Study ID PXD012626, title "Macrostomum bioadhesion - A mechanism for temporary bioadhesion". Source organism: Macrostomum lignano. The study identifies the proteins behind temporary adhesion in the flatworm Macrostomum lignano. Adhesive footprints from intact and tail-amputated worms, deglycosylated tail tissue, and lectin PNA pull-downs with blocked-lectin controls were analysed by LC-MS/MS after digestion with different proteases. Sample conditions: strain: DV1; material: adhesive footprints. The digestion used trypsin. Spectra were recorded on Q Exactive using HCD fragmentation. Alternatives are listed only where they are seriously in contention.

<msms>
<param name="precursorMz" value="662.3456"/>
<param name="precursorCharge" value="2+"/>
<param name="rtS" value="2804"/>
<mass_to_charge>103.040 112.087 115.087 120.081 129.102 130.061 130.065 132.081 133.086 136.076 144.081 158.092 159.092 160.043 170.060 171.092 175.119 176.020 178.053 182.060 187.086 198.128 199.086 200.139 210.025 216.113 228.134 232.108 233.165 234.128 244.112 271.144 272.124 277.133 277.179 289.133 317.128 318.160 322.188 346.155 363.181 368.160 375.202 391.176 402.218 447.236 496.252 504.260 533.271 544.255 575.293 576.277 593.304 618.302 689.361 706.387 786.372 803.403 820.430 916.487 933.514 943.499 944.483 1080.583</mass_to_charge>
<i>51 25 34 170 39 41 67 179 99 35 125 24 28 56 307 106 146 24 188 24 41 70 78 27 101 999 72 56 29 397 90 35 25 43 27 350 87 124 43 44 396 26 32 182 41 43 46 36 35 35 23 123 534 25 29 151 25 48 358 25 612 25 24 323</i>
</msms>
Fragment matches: 175.119 [y1 +R] | 322.188 [y2 +F] | 496.252 [y4 +SS] | 593.304 [y5 +P] | 706.387 [y6 +L] | 820.430 [y7 +N] | 933.514 [y8 +L] | 1080.583 [y9 +F] | 391.176 [b2 +[Carbamidomethyl]-WF] | 504.260 [b3 +L] | 618.302 [b4 +N] | 158.092 [y1-NH3] | 575.293 [y5-H2O] | 576.277 [y5-NH3] | 689.361 [y6-NH3] | 803.403 [y7-NH3] | 916.487 [y8-NH3] | 216.113 [a1] | 363.181 [a2] | 200.139 [LN-CO internal] | 228.134 [LN internal] | 272.124 [PSS internal] | 375.202 [FLN internal] | 112.087 [imm(R-NH3)] | 120.081 [imm(F)] | 159.092 [imm(W)]
Interpretation: [Carbamidomethyl]-WFLNLPSSFR
Confidence in the match: probable
Molecular formula: C64H90N16O15 | Calculated mass: 1322.6772 Da | Precursor mass error: -0.4 ppm | Order not shown by the fragments: none